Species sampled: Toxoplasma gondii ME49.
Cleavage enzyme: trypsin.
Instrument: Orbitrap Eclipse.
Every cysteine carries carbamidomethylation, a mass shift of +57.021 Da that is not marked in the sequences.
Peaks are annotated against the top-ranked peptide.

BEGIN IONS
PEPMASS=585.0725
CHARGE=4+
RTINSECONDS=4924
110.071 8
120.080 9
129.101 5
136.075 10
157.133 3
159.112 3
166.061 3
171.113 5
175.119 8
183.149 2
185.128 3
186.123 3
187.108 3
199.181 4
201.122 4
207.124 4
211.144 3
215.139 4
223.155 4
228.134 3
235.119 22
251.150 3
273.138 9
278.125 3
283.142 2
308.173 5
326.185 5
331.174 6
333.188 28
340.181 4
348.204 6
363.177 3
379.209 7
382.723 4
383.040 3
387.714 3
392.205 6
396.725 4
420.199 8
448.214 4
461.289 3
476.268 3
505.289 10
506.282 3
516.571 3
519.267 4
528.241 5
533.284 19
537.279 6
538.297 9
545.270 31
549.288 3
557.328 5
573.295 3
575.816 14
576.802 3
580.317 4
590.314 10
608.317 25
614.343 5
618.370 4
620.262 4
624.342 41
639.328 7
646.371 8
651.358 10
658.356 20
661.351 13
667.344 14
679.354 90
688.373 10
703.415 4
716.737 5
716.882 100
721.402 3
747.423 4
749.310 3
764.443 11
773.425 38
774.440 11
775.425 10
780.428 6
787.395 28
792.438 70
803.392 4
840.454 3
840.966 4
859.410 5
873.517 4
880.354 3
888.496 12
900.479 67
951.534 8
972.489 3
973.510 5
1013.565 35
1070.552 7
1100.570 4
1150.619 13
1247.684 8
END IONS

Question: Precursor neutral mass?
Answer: First m/z − 1.00728, then × 4: 2336.261 Da.

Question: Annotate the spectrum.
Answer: [(110.07, "immonium H"), (157.13, "int. AL-28"), (171.11, "b2"), (175.12, "y1"), (183.15, "int. LP-28"), (185.13, "int. AL"), (207.12, "int. PH-28"), (211.14, "int. LP"), (223.16, "int. LH-28"), (228.13, "int. LGG"), (235.12, "int. PH"), (251.15, "int. LH"), (273.14, "y5(2+)"), (283.14, "int. GGAP"), (308.17, "b3"), (331.17, "b8-18(2+)"), (333.19, "y3"), (340.18, "b8(2+)"), (348.20, "int. PHI"), (363.18, "int. GAPH"), (379.21, "b4"), (387.71, "b9-18(2+)"), (396.73, "b9(2+)"), (448.21, "y4"), (461.29, "int. PHIL"), (519.27, "b6-18"), (528.24, "y5-17"), (537.28, "b6"), (545.27, "y5"), (575.82, "y10(2+)"), (590.31, "b7-18"), (608.32, "b7"), (624.34, "y11(2+)"), (651.36, "a8"), (658.36, "y6"), (661.35, "b8-18"), (679.35, "b8"), (688.37, "y13(2+)"), (703.42, "int. PHILEL"), (716.88, "y14(2+)"), (764.44, "a9"), (773.43, "y15(2+)"), (787.40, "y7"), (792.44, "b9"), (900.48, "y8"), (951.53, "y19(2+)"), (1013.57, "y9"), (1150.62, "y10"), (1247.68, "y11")]

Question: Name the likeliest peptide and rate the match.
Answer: GLHAGTAALLGGAPHILELPDGTR (prob. 99%)

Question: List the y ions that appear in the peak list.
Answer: y1, y3, y4, y5, y6, y7, y8, y9, y10, y11, y13, y14, y15 and y19.